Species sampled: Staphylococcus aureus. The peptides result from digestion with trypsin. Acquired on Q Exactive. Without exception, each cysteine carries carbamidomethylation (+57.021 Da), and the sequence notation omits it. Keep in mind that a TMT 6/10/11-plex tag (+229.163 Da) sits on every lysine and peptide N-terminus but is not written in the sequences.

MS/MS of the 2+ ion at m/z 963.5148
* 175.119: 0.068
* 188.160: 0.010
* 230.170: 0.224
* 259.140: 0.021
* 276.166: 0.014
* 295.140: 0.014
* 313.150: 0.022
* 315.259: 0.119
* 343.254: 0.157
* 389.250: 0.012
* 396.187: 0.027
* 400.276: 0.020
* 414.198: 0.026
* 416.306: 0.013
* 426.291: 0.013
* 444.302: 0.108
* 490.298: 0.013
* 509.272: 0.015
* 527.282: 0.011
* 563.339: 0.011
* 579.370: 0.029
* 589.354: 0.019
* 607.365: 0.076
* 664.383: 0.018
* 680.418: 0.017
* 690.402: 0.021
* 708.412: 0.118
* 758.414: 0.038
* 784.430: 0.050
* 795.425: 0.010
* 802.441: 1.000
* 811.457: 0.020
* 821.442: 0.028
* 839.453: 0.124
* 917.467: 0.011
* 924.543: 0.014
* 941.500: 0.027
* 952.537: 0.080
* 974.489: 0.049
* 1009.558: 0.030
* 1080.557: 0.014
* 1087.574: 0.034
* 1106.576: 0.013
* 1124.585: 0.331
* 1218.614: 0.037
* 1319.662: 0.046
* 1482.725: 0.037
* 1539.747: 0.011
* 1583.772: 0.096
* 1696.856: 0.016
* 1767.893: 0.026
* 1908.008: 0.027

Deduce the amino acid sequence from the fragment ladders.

Precursor record: m/z 963.5148 | charge 2+ | neutral mass 1925.015 Da.

We read the y series from the C-terminus, starting from water plus a proton (19.018):
y1 175.119: +156.101 = R
y2 276.166: +101.047 = T
y3 389.250: +113.084 = L/I
y4 490.298: +101.048 = T
y? 802.441: +312.143 = a gap, not read here
y? 917.467: +115.026 = D
y? 974.489: +57.022 = G
y? 1087.574: +113.085 = L/I
y? 1218.614: +131.040 = M
y? 1319.662: +101.048 = T
y? 1482.725: +163.063 = Y
y? 1583.772: +101.047 = T
From the last y ion up to MH+: 342.25 = L/I with the terminal +229.16

b ladder (N-terminus first), start = proton (1.007):
b1 343.254: +342.247 = L/I with the terminal +229.16
b2 444.302: +101.048 = T
b3 607.365: +163.063 = Y
b4 708.412: +101.047 = T
b5 839.453: +131.041 = M
b6 952.537: +113.084 = L/I
b7 1009.558: +57.021 = G
b8 1124.585: +115.027 = D

Combined: LTYTMLGD[gap 312.143]TLTR. These steps give only the mass of each gap. L stands for leucine or isoleucine, which have the same mass.

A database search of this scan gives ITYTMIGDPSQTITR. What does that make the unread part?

PSQ weighs 312.143, for the gap of 312.143.
The whole peptide comes to 1925.013 Da, against 1925.015 measured.

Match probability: 0.99
Peak labels:
mz,ion
175.12,y1
230.17,cleaved tag
259.14,y2-NH3
276.17,y2
295.14,internal PSQ-H2O
313.15,internal PSQ
315.26,a1
343.25,b1
389.25,y3
414.20,internal PSQT
416.31,a2
426.29,b2-H2O
444.30,b2
490.30,y4
527.28,internal PSQTI
579.37,a3
589.35,b3-H2O
607.37,b3
680.42,a4
690.40,b4-H2O
708.41,b4
784.43,y7-H2O
802.44,y7
811.46,a5
821.44,b5-H2O
839.45,b5
917.47,y8
924.54,a6
952.54,b6
974.49,y9
1009.56,b7
1087.57,y10
1106.58,b8-H2O
1124.59,b8
1218.61,y11
1319.66,y12
1482.73,y13
1583.77,y14